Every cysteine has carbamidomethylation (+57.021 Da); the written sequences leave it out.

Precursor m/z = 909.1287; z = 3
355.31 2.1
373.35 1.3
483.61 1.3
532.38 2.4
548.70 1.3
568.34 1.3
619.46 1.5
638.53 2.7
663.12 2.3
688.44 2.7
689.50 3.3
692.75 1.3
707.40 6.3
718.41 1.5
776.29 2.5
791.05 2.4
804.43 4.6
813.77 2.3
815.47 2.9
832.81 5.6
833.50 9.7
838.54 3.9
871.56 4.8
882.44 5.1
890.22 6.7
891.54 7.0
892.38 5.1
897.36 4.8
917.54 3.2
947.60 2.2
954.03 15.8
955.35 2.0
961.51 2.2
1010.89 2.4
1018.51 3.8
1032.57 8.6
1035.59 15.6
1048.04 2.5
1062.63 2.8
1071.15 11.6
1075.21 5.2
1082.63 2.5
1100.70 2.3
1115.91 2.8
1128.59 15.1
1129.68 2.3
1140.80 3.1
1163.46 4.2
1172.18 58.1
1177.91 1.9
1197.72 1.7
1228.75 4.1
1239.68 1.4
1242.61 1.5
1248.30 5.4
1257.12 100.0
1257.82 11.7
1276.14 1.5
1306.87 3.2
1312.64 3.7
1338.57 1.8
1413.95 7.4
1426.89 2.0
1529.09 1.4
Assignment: IVGISDAYGALHDPNGLDIDYLLDR[+10.0083]
Certainty: very strong
Chemical formula: C115[13C]6H187N27[15N]4O40
Monoisotopic mass: 2724.3634 Da
Explained intensity: 70%
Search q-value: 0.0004
Source protein: NAD-specific glutamate dehydrogenase (gluD, Q99VD0)
Neutral mass: 2724.364 Da
Residues whose order the peaks leave open: S5-D6, G9-A10, P14-G16, L22-R25
Explained peaks: y23++ at 1257.12; y21++ at 1172.18; y17++ at 954.03; y18++ at 1035.59; y20++ or y9-NH3 at 1128.59; y19++ at 1071.15; y14++ at 833.50; y8 at 1032.57; y12 at 1413.95; y15++ at 890.22; y12++ at 707.40; y6 at 804.43; y22++ at 1228.75; b13 at 1312.64; y5 at 689.50; y7 at 917.54; y24++ at 1306.87; b7-H2O at 638.53; b16++ at 791.05; b21++ at 1100.70; b19++ at 961.51; b10 at 947.60; a4 at 355.31; b12 at 1197.72

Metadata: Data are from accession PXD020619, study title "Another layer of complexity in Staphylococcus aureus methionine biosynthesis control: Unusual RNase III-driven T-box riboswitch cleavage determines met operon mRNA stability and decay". The sample originates from Staphylococcus aureus subsp. aureus str. Newman. Sample details: strain: Newman; material: cells; medium: chemically defined medium without methionine; treatment: methionine addition after methionine deprivation; dose: 10 mM methionine. Proteolysis was carried out with trypsin. Fragment m/z values are accurate only to about 0.5.